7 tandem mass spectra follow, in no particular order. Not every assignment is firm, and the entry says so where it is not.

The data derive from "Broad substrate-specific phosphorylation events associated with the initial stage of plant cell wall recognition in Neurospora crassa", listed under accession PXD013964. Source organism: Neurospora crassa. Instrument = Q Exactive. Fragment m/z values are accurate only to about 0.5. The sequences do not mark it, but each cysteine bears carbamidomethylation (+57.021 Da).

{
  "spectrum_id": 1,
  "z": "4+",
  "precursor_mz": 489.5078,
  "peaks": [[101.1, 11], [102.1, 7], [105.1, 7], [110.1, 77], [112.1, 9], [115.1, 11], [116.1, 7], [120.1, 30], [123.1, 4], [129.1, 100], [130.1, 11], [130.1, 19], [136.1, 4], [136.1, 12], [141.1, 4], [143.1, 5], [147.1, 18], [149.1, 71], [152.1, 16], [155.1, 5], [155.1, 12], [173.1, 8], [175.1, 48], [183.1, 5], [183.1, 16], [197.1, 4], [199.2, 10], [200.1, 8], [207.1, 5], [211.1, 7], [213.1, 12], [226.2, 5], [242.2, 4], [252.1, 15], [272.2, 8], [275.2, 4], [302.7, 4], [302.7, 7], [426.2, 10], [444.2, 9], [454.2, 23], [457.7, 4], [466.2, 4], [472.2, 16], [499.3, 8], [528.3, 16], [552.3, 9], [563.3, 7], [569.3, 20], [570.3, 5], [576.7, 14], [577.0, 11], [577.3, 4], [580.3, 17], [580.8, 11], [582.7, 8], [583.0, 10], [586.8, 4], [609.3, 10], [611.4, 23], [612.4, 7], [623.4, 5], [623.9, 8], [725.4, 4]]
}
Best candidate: none found

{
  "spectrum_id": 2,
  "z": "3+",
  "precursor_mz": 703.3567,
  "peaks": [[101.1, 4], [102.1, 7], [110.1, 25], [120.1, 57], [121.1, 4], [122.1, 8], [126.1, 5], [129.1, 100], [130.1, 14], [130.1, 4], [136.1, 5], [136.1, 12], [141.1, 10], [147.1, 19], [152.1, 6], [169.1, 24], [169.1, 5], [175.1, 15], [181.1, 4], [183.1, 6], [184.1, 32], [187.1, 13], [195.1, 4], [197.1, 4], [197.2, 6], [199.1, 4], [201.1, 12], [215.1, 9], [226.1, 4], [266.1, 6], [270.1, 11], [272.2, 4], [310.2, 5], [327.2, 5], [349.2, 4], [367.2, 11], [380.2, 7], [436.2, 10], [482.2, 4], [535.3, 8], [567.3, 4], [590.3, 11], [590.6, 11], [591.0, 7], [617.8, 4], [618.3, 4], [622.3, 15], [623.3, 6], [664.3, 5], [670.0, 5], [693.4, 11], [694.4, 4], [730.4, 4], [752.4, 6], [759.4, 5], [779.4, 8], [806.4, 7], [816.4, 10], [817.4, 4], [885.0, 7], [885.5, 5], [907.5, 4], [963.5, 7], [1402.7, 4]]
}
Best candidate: KIPPATPSAALFGHS[Phospho]VGSYK
P(correct): 80%
Competing matches: KIPPATPSAALFGHSVGS[Phospho]YK, 15%
Fragment annotation, assuming the first: {"a1+": 101.1, "imm(H)": 110.1, "imm(F)": 120.1, "y1-H2O+": 129.1, "imm(Y)": 136.1, "y1+": 147.1, "y3++": 199.1, "y2+": 310.2, "b4+ or y4-H2O+": 436.2, "y9-H3PO4++": 482.2, "y5-H2O+": 535.3, "b6-H2O+": 590.3, "y17+++ or y18-H3PO4+++": 590.6, "y6-H3PO4+": 622.3, "y13-H2O++": 693.4, "y15-H3PO4++": 752.4, "y7-H3PO4+": 759.4, "y8-H3PO4+": 816.4, "y8-H3PO4+ iso1": 817.4, "y18-H3PO4++": 885.0, "y9-H3PO4+": 963.5, "y14-H3PO4+": 1402.7}

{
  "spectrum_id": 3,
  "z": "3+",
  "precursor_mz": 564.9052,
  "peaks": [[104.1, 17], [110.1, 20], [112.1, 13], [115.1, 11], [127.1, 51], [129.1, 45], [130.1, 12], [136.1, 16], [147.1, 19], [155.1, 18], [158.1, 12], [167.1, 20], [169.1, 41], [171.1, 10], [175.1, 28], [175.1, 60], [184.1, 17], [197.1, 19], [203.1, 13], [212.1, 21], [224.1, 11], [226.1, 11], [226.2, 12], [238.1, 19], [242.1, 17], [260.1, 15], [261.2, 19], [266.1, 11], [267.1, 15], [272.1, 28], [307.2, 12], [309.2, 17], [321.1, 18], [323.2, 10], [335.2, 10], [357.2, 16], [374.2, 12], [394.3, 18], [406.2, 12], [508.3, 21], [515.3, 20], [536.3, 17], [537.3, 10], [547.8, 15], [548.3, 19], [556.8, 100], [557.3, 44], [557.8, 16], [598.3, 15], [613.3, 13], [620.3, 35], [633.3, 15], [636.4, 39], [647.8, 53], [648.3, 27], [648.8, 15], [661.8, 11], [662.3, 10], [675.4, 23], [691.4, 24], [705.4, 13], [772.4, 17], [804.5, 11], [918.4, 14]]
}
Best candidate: AMS[Phospho]LPSRPGT[Phospho]AMSAR
P(correct): 80%
Competing matches: AMS[Phospho]LPS[Phospho]RPGTAMSAR, 10%
Fragment annotation, assuming the first: {"imm(M)": 104.1, "y1+": 175.1, "b2+": 203.1, "b3-H3PO4+": 272.1, "y10++": 557.3, "y12++": 662.3, "b13-H3PO4++ or y7-H3PO4+": 675.4, "y8-H3PO4+": 772.4}

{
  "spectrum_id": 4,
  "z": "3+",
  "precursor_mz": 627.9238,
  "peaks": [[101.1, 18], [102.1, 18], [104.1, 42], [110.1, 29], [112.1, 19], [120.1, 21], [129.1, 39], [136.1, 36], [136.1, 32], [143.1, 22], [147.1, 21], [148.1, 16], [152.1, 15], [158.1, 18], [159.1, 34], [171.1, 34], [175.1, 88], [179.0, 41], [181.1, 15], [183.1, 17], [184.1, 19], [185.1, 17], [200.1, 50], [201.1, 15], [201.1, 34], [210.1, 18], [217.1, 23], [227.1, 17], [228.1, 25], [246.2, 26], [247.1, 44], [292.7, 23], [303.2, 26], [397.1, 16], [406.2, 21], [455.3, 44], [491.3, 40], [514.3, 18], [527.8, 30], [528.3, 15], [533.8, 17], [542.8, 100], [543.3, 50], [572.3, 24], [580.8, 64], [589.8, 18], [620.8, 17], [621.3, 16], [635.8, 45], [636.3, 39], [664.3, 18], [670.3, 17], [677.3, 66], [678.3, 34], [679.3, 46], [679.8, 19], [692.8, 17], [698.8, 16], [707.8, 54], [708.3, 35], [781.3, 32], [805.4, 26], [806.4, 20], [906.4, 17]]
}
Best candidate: TS[Phospho]TGSWGAIGSDRPS[Phospho]SR
P(correct): 55%
Competing matches: TS[Phospho]TGSWGAIGS[Phospho]DRPSSR, 15%; TS[Phospho]TGSWGAIGSDRPSS[Phospho]R, 10%
Fragment annotation, assuming the first: {"y1-NH3+": 158.1, "imm(W)": 159.1, "b2-H3PO4+": 171.1, "y1+": 175.1, "b5+ or y10-H3PO4++": 514.3, "y9++": 527.8, "b11++": 543.3, "y5-H2O+": 664.3, "b16-H3PO4++": 805.4}

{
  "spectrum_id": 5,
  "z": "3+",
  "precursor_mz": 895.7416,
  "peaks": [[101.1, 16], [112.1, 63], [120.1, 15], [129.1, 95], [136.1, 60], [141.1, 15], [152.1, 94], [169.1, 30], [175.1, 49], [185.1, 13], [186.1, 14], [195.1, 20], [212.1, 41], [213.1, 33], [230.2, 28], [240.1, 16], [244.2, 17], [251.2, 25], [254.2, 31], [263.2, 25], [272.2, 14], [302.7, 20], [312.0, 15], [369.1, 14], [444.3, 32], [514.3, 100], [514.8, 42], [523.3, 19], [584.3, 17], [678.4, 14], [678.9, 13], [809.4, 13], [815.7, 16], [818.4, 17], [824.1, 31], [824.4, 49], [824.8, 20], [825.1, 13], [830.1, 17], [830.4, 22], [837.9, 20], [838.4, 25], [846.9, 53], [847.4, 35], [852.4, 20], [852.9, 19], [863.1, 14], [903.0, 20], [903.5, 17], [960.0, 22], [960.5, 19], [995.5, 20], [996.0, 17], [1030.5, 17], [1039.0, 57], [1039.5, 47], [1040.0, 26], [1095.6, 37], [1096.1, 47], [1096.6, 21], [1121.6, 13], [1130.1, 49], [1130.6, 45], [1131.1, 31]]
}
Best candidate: none found

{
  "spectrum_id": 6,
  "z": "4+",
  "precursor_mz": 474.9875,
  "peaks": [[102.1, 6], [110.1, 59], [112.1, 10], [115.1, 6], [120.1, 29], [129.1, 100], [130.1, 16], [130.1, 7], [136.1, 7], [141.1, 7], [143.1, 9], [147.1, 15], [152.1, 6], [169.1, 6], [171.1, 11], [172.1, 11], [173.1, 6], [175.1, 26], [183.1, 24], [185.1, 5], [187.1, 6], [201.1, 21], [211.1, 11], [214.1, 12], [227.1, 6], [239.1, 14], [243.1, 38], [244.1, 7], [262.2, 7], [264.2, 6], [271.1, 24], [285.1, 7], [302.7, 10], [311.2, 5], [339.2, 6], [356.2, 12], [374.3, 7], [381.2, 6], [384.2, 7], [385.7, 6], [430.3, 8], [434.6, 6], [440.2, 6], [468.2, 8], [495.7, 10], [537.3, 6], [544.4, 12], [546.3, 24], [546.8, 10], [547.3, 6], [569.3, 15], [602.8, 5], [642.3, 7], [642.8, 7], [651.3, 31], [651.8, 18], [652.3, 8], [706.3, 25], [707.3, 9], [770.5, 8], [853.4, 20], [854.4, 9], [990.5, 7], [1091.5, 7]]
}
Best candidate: none found

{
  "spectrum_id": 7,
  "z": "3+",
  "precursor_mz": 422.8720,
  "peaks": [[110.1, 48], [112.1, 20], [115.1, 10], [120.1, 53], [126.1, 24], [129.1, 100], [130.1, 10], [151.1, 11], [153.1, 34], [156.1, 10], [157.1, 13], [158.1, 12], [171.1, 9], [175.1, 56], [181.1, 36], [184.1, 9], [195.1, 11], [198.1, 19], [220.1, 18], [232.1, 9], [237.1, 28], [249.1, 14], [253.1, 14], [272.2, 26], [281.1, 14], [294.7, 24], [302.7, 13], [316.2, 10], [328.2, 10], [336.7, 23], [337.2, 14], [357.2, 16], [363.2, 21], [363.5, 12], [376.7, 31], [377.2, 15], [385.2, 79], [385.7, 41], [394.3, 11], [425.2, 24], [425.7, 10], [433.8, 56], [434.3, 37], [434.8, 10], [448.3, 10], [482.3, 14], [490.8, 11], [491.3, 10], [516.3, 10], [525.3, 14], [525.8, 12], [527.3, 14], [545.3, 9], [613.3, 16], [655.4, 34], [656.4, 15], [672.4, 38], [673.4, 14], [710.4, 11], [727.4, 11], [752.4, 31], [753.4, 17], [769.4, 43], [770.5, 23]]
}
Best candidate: RKDNRSAS[Phospho]PR
P(correct): 95%
Competing matches: n/a
Fragment annotation: {"a1+": 129.1, "y1-H2O+": 157.1, "y1+": 175.1, "y2+": 272.2, "y6++": 377.2, "y7-H3PO4++": 385.2, "y7++": 434.3}